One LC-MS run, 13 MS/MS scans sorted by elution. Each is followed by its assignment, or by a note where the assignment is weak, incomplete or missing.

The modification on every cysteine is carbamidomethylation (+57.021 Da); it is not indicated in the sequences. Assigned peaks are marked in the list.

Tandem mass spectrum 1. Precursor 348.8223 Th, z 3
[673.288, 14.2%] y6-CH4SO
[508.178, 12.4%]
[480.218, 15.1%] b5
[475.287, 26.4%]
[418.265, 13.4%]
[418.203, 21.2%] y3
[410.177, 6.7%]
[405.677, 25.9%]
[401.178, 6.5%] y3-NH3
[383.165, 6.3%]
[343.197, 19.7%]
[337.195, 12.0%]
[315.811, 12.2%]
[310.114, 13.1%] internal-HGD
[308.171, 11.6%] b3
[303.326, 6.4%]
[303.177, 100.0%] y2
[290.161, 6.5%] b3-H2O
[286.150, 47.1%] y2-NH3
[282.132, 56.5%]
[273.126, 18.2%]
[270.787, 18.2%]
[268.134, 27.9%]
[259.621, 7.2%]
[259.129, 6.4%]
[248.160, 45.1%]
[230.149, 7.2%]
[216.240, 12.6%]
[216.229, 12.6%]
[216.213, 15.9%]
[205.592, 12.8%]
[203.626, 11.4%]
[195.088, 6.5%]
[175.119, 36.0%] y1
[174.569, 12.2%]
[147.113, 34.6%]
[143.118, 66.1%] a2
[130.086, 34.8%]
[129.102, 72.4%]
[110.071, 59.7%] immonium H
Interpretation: GLHGDM(+15.99)DQR, fairly confident, 90%

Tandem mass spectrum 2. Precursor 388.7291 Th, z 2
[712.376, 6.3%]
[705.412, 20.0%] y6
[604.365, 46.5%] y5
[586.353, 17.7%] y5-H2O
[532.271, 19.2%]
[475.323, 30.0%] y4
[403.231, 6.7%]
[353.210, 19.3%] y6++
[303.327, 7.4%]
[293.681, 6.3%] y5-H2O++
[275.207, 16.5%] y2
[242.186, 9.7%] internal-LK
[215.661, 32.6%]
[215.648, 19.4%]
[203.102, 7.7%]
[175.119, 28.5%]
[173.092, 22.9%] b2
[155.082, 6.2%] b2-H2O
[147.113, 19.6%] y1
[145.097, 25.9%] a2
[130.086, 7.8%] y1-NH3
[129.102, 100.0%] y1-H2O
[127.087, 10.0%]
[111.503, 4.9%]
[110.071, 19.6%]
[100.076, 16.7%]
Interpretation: ATESLKK, fairly confident, 90%

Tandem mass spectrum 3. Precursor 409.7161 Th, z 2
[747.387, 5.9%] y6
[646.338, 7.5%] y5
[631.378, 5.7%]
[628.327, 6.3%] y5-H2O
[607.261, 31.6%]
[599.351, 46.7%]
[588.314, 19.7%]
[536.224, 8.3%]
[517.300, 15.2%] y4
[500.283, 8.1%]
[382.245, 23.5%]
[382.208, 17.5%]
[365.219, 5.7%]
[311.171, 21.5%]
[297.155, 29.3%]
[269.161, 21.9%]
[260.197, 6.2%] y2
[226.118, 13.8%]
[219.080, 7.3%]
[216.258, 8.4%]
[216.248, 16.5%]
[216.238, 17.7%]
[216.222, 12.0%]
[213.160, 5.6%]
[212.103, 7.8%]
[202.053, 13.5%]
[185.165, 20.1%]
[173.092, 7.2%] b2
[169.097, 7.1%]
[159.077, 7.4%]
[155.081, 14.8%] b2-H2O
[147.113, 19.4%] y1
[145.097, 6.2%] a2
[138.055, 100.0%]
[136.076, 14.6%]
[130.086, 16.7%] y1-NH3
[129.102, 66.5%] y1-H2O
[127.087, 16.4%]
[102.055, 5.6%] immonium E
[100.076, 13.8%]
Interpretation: ATEEQLK, fairly confident, 90%

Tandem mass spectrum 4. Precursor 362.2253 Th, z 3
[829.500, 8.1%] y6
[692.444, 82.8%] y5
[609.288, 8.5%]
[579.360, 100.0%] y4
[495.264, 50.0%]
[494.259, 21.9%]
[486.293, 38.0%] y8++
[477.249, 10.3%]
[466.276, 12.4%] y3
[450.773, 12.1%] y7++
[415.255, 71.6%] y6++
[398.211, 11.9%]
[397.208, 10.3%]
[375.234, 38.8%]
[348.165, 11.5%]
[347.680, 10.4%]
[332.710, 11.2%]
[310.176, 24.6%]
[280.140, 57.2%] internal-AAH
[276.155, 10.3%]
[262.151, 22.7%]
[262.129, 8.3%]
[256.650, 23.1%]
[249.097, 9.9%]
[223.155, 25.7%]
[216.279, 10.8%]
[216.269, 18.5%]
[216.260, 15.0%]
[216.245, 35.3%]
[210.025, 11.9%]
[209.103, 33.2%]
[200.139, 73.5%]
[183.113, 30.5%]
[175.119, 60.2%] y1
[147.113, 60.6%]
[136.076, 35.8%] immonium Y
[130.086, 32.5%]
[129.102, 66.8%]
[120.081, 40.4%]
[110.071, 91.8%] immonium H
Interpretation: IAAHIIYKR, confident, 99%

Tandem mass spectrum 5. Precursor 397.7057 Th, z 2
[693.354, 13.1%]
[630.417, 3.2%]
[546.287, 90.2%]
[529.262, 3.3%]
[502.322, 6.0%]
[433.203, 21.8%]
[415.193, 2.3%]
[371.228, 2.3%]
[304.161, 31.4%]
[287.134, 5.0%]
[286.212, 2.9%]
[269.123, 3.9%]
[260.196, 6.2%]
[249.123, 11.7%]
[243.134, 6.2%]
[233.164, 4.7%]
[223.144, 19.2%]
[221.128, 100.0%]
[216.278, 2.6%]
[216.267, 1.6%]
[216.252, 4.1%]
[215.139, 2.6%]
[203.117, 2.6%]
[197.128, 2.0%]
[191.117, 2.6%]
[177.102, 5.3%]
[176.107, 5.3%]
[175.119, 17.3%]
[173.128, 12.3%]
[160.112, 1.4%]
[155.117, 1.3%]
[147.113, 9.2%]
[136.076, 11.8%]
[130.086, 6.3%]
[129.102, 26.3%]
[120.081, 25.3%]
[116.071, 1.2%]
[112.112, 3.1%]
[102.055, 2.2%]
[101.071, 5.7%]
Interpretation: not identified

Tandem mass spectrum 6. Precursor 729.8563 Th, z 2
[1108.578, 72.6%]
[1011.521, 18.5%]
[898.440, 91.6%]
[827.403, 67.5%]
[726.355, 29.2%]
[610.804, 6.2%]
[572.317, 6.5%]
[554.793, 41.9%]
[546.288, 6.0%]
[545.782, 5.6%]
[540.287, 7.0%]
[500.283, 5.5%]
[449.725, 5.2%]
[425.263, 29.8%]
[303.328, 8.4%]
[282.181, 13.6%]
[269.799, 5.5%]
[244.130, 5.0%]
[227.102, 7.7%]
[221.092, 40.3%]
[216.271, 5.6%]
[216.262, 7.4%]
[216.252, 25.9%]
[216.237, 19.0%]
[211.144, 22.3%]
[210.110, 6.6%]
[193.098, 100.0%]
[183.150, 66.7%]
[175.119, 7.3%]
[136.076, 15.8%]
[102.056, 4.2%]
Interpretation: no peptide assigned

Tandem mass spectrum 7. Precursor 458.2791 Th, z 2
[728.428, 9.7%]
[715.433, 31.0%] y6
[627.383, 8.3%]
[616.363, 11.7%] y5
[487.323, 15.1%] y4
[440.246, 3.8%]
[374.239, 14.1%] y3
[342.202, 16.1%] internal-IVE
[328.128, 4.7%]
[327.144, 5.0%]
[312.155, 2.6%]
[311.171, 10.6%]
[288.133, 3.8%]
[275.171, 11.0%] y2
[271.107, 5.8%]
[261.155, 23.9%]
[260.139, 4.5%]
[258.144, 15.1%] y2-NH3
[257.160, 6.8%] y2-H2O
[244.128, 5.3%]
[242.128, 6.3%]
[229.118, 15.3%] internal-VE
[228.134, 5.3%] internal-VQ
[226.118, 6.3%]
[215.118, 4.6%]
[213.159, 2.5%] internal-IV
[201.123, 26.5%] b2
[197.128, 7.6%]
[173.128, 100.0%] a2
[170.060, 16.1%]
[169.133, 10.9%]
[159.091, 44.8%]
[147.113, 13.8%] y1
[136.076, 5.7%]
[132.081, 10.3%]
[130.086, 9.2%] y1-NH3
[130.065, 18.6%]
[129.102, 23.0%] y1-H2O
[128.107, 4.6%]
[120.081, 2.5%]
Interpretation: SIVEIVQK, confident, 98%

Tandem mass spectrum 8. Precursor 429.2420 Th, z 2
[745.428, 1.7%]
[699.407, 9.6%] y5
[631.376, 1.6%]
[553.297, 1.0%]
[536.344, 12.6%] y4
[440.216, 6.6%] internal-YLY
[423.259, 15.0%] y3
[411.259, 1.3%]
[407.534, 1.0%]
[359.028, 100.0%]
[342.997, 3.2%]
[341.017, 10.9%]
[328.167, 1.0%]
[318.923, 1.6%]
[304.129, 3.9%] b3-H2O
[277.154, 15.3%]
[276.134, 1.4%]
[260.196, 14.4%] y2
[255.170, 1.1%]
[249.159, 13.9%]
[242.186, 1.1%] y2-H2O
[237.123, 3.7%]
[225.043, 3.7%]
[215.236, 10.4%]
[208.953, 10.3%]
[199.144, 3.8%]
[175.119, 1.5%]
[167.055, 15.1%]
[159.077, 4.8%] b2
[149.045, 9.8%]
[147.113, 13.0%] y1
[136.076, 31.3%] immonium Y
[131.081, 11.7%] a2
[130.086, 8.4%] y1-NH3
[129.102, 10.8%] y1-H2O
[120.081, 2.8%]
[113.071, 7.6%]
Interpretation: GTYLYLK, fairly confident, 95%

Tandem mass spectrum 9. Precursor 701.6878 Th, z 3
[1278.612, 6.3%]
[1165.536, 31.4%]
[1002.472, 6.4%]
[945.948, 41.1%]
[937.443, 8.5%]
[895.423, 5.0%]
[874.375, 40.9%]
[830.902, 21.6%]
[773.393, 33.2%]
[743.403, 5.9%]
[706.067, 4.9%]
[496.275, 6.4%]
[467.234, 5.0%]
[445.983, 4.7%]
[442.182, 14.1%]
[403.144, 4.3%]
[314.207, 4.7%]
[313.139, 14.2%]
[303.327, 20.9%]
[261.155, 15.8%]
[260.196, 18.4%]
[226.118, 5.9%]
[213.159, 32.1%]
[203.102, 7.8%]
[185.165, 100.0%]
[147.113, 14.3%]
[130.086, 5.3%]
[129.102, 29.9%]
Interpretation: none found

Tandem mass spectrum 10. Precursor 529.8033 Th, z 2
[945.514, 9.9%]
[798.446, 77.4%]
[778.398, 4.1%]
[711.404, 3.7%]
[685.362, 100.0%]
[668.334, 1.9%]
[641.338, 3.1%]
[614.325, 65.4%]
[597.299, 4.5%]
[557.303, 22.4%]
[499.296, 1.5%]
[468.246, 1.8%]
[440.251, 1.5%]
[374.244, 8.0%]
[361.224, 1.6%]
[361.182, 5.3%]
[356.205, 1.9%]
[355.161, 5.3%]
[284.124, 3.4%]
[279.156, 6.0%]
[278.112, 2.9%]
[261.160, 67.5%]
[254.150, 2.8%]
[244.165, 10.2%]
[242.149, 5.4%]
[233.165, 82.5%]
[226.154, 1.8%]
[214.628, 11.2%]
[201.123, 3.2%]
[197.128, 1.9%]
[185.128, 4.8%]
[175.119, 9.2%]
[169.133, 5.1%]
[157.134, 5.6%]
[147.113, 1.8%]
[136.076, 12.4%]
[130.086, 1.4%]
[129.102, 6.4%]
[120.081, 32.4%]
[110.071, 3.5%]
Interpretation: unassigned

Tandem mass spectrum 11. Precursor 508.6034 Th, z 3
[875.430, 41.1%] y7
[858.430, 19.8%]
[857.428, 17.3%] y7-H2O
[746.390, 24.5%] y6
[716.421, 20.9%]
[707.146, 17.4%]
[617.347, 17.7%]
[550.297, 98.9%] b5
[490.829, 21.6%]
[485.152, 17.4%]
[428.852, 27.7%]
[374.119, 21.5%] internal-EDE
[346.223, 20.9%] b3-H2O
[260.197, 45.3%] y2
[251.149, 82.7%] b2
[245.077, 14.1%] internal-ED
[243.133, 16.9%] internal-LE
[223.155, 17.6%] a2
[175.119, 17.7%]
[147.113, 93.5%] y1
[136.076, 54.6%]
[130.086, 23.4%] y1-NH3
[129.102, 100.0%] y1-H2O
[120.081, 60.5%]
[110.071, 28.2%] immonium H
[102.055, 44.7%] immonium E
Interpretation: HLLEGVEDEELLK, confident, 98%

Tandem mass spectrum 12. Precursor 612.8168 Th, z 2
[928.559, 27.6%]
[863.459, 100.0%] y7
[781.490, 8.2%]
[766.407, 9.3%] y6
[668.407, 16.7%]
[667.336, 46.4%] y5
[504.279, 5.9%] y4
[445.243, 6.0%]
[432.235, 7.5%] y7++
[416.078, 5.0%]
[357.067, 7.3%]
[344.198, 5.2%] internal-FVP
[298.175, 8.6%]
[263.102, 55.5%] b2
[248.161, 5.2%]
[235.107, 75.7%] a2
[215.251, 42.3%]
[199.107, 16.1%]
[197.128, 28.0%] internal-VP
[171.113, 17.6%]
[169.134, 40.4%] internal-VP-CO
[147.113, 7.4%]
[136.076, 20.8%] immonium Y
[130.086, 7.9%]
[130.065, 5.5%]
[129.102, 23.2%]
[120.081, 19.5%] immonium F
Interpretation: DFVPVYVTER, fairly confident, 95%

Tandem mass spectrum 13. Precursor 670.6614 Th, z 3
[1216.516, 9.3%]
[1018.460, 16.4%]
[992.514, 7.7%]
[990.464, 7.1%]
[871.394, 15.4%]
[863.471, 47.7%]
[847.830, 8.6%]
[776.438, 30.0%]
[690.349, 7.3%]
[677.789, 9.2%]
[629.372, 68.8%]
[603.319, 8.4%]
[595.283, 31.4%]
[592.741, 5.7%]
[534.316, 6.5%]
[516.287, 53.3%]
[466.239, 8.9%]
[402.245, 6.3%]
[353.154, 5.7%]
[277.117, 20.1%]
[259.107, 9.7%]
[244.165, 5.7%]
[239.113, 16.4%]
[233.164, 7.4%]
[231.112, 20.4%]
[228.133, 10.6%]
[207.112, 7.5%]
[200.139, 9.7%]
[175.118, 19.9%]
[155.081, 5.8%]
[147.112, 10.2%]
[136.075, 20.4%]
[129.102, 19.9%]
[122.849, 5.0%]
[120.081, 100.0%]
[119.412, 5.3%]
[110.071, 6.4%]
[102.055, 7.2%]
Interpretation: no confident match

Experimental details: Species of origin: Nautilia sp. PV-1. The study examines how hydrostatic pressure affects protein expression in a piezophilic, thermophilic, chemolithoautotrophic deep-sea vent bacterium. Cells were grown in a high-pressure continuous culture at high pressure (20 MPa) and low pressure, and in low-pressure batch culture, and compared by label-free spectral-counting proteomics with two biological and two technical replicates. Recorded for this sample: strain: PV-1; material: cells; genome: NZ_CP026530. The protease here was trypsin. The mass spectrometer was Q Exactive HF.